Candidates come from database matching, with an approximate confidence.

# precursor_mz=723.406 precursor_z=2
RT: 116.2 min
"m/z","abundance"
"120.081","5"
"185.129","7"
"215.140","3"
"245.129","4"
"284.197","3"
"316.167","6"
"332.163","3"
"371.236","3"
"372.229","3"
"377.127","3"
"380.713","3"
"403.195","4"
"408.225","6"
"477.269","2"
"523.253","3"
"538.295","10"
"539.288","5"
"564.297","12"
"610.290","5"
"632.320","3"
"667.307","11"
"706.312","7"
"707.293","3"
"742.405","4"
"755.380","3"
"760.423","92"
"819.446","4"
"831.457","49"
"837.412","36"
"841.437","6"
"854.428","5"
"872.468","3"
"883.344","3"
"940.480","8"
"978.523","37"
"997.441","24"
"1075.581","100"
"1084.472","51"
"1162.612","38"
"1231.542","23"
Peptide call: LAVSPFAPVSSSVGK [99%]
Elemental formula: C66H108N16O20
Calculated monoisotopic mass: 1444.7926 Da
Intensity explained: 63%
From protein: Uncharacterized protein (BN1205_034040, V5B4G9)
Taxon: Toxoplasma gondii
Neutral mass: 1444.797 Da
Order not fixed by the main ion series: L1-A2, P8-V9, S11-K15
Annotation:
- y5, 477.269
- y6, 564.297
- y8, 760.423
- y8(2+), 380.713
- y9, 831.457
- y10, 978.523
- y11, 1075.581
- y11(2+), 538.295
- y12, 1162.612
- b2, 185.129
- b3, 284.197
- b4, 371.236
- y4-H2O, 372.229
- y8-H2O, 742.405
- int PF, 245.129
- int PFA, 316.167
- int SPF, 332.163
- imm(F), 120.081

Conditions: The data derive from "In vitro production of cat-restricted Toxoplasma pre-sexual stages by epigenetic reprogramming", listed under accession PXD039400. Organisms in this study: Homo sapiens and Toxoplasma gondii RH. Recorded for this sample: strain: RH AP2XII-1 mAID / AP2XI-2 mAID; material: infected human foreskin fibroblast cells; genotype: AP2XII-1 and AP2XI-2 conditional double knockdown (auxin-inducible degron); treatment: indole-3-acetic acid (AP2 depletion); time: 48 h; medium: DMEM with 10% fetal bovine serum. Proteolytic enzyme: trypsin. Recorded on Q Exactive HF.